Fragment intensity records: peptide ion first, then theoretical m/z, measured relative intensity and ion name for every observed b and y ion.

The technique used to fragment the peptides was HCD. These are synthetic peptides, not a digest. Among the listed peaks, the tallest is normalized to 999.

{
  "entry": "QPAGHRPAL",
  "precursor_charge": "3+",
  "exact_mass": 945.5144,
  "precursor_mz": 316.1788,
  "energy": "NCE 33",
  "msms": {"132.10": [505, "y(1)"],"203.14": [157, "y(2)"],"226.12": [41, "b(2)"],"297.18": [727, "y(5)^2"],"300.19": [415, "y(3)"],"325.69": [542, "y(6)^2"],"361.21": [327, "y(7)^2"],"408.22": [95, "b(8)^2"],"409.74": [66, "y(8)^2"],"456.29": [999, "y(4)"],"593.35": [361, "y(5)"],"650.37": [737, "y(6)"],"721.41": [789, "y(7)"]}
}